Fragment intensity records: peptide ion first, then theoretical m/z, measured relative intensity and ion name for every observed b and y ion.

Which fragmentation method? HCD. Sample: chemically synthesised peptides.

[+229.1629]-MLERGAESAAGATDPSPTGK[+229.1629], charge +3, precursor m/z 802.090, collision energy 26
316.202 11 y4++
359.718 2 y5++
376.276 3 y1
408.245 10 y6++
433.297 3 y2
465.758 2 y7++
508.773 3 b7++
534.345 3 y3
580.311 2 y10++
587.808 2 b9++
603.337 1 b3
615.830 2 y11++
623.327 3 b10++
631.398 15 y4
651.837 3 b11++
687.356 7 b12++
718.430 4 y5
737.880 7 b13++
794.904 3 y15++
795.393 100 b14++
815.482 52 y6
843.920 2 b15++
887.436 10 b16++
930.509 4 y7
1022.529 1 y19++
1031.557 2 y8
1174.609 1 b9
1245.646 1 b10
1373.704 1 b12
1589.779 5 b14

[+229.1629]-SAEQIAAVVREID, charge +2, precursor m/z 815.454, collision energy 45
134.045 2 y1
247.129 3 y2
317.202 39 b1
376.171 1 y3
388.239 26 b2
517.282 46 b3
532.273 8 y4
627.872 7 b10++
631.341 5 y5
645.341 100 b4
692.393 2 b11++
730.409 10 y6
758.425 32 b5
801.446 6 y7
829.462 33 b6
872.484 9 y8
900.499 30 b7
985.568 3 y9
999.567 7 b8
1098.636 2 b9
1113.626 4 y10
1313.706 4 y12

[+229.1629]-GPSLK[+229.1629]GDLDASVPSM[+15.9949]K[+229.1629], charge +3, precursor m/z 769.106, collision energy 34
287.192 8 b1
354.202 15 y4++
376.276 13 y1
471.313 5 b5++
499.824 3 b6++
523.311 3 y2
557.337 87 b7++
584.361 3 b4
610.343 5 y3
613.879 8 b8++
671.393 100 b9++
706.911 23 b10++
707.396 56 y4
750.427 74 b11++
799.961 54 b12++
806.464 3 y5
893.496 3 y6
964.534 10 y7
965.521 3 b15++
1192.645 3 y9

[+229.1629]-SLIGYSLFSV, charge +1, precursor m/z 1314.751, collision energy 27
317.202 12 b1
352.187 2 y3
430.286 39 b2
543.370 85 b3
600.392 40 b4
763.455 76 b5
772.388 1 y7
850.487 68 b6
885.472 6 y8
963.571 86 b7
998.556 4 y9
1110.640 100 b8
1197.672 49 b9

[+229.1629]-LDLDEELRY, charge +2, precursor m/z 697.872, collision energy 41
182.081 4 y1
338.182 9 y2
343.254 19 b1
451.266 50 y3
458.281 72 b2
571.365 22 b3
580.309 14 y4
607.335 5 b8++
686.392 100 b4
709.352 50 y5
815.435 59 b5
824.378 5 y6
937.463 36 y7
944.477 53 b6
1052.490 12 y8
1057.562 10 b7

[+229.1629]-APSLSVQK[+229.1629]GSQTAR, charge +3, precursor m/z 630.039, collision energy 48
175.119 71 y1
246.156 16 y2
301.207 100 b1
347.204 10 y3
398.260 6 b2
475.262 6 y4
485.292 40 b3
488.790 3 y7++
552.820 3 y8++
562.294 8 y5
598.376 25 b4
619.316 24 y6
635.400 2 b8++
645.870 3 y10++
663.911 1 b9++
685.408 26 b5
702.412 3 y11++
707.427 1 b10++
745.928 2 y12++
771.456 1 b11++
784.477 6 b6
794.454 7 y13++
857.499 2 b13++
912.535 5 b7
976.574 4 y7
1104.632 3 y8
1203.701 2 y9
1290.733 4 y10
1403.817 2 y11

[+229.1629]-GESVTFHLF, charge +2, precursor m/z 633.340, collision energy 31
166.086 4 y1
279.170 4 y2
416.229 9 y3
494.258 56 b7++
503.266 4 b3
550.801 12 b8++
602.335 11 b4
703.382 43 b5
850.451 100 b6
987.510 7 b7

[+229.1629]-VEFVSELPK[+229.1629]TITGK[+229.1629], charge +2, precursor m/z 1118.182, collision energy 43
329.239 55 b1
376.276 28 y1
433.297 22 y2
458.281 100 b2
534.345 33 y3
601.897 17 y7++
605.350 82 b3
647.429 11 y4
658.439 8 y8++
704.418 43 b4
744.447 6 b9++
748.477 16 y5
766.477 6 y10++
791.450 30 b5
794.971 7 b10++
920.493 52 b6
1033.577 24 b7
1202.787 30 y7
1315.871 5 y8
1531.946 4 y10

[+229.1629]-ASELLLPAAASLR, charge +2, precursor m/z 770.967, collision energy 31
175.119 29 y1
288.203 3 y2
301.207 32 b1
375.235 3 y3
388.239 14 b2
446.272 4 y4
517.282 40 b3
588.346 1 y6
630.366 38 b4
685.399 74 y7
743.450 69 b5
798.483 33 y8
856.534 100 b6
911.567 28 y9
953.587 1 b7
1024.651 35 y10
1095.661 5 b9
1153.694 13 y11
1166.698 6 b10
1240.726 33 y12
1253.730 6 b11
1366.814 6 b12

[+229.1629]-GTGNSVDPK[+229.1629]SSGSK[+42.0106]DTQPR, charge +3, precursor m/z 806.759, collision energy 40
175.119 5 y1
272.172 11 y2
287.192 6 b1
388.239 5 b2
400.230 4 y3
445.261 4 b3
501.278 47 y4
559.304 12 b4
616.305 2 y5
646.336 14 b5
657.875 3 b9++
701.391 2 b10++
731.397 3 y11++
745.404 10 b6
773.417 3 b12++
779.923 100 y12++
860.431 77 b7
873.442 2 y7
930.464 4 y8
959.500 5 b15++
1017.496 4 y9
1104.528 9 y10
1122.579 2 b18++
1558.839 2 y12